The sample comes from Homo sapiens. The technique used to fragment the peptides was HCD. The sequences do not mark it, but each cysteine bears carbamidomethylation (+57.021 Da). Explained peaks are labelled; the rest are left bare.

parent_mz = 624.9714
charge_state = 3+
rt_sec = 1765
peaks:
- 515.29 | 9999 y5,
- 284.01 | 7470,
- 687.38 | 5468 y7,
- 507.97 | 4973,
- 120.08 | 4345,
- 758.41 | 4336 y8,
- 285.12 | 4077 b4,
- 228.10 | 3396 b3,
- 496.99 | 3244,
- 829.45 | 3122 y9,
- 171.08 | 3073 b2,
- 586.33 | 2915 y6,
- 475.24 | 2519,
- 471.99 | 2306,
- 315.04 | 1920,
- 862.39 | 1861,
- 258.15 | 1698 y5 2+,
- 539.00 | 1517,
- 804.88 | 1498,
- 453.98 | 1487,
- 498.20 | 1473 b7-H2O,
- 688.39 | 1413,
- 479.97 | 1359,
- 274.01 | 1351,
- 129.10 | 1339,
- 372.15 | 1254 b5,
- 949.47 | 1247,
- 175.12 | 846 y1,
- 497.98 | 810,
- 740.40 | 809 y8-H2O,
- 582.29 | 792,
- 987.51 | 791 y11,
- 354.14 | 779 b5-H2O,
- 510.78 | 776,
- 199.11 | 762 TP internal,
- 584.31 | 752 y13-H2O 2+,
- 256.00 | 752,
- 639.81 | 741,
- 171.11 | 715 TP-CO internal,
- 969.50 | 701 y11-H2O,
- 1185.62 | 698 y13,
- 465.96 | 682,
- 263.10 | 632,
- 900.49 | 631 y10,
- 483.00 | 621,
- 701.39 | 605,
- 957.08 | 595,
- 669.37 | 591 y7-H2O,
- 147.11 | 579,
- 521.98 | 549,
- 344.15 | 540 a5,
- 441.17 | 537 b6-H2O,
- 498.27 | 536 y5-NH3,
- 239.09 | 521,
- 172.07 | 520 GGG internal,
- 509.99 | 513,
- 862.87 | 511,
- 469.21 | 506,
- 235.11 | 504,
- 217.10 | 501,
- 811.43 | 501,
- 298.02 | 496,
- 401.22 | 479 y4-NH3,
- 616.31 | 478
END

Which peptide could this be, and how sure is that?
[Acetyl]-AGGGSSGATPTSAAATAPSGVR
Reliability: very high, 99%
Runners-up: none

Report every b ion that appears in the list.
b2, b3, b4 and b5.